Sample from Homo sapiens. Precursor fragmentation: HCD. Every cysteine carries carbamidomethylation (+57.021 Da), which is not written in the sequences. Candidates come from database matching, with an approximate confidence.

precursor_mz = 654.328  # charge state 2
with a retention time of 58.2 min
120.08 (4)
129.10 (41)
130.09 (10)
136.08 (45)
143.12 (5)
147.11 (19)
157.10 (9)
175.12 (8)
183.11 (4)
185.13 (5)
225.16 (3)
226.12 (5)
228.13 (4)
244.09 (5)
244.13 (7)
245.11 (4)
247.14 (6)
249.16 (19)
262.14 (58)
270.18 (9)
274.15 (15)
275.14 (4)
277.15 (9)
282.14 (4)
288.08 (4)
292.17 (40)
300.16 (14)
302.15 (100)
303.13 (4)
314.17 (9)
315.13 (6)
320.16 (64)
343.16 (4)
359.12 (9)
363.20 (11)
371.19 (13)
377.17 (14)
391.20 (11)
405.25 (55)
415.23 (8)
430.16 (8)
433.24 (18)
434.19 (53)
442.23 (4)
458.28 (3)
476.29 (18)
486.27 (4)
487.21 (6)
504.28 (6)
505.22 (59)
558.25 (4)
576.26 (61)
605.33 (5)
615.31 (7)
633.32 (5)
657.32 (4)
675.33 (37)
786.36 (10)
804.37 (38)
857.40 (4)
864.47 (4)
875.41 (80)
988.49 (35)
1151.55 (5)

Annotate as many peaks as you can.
{"147.11": "y1", "262.14": "y2", "377.17": "y3", "434.19": "y4", "505.22": "y5", "576.26": "y6", "675.33": "y7", "804.37": "y8", "875.41": "y9", "988.49": "y10", "1151.55": "y11", "129.10": "y1-H2O", "130.09": "y1-NH3", "244.13": "y2-H2O", "245.11": "y2-NH3", "487.21": "y5-H2O", "558.25": "y6-H2O", "657.32": "y7-H2O", "786.36": "y8-H2O", "857.40": "y9-H2O", "185.13": "internal-LA", "244.09": "internal-AGD", "249.16": "internal-YL-CO", "277.15": "internal-YL", "282.14": "internal-AEV-H2O", "288.08": "internal-GDD", "300.16": "internal-AEV", "314.17": "internal-LAE", "315.13": "internal-AAGD", "359.12": "internal-AGDD", "371.19": "internal-AEVA", "136.08": "imm(Y)"}

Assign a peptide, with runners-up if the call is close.
RYLAEVAAGDDK
Posterior probability: 0.90